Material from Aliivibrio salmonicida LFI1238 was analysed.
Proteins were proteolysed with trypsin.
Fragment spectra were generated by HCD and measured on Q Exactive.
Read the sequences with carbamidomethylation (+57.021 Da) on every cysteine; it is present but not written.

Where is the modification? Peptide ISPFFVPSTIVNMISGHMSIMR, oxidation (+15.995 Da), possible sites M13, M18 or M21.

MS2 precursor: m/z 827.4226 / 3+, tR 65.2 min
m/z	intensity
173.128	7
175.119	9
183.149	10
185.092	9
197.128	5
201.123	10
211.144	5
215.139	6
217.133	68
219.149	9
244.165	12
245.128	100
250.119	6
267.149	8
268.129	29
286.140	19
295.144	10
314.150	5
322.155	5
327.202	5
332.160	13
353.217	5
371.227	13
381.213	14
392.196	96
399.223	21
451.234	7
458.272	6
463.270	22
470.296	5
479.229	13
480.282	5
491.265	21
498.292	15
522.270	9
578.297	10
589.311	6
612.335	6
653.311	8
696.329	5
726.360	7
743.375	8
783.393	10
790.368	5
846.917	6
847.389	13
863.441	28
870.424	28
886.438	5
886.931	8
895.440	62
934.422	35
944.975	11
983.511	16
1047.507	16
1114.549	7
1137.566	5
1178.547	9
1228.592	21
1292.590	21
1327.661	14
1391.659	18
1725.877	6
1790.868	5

The site is M21: ISPFFVPSTIVNMISGHMSIM[+15.9949]R. Putting the modification on M21 matches y2 at 322.155 and y4 at 522.270; putting it on M18 does not. Localization to M21 is in line with y7 at 847.389, y8 at 934.422 and y9 at 1047.507; localization to M13 is not.

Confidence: 99%
Identified fragments:
173.128	a2
175.119	y1
201.123	b2
268.129	internal PST-18
286.140	internal PST
314.150	internal SPF-18
322.155	y2
327.202	internal IVN
332.160	internal SPF
392.196	internal PFF
399.223	internal PSTI
458.272	y4-64
479.229	internal SPFF
491.265	internal PFFV
498.292	internal PSTIV
522.270	y4
589.311	y5-64
612.335	internal PSTIVN
653.311	y5
696.329	y12(2+)
783.393	y7-64
790.368	y6
846.917	y15(2+)
847.389	y7
863.441	y16-64(2+)
870.424	y8-64
886.438	y16-18(2+)
886.931	y16-17(2+)
895.440	y16(2+)
934.422	y8
944.975	y17(2+)
983.511	y9-64
1047.507	y9
1114.549	y10-64
1178.547	y10
1228.592	y11-64
1292.590	y11
1327.661	y12-64
1391.659	y12
1725.877	y16-64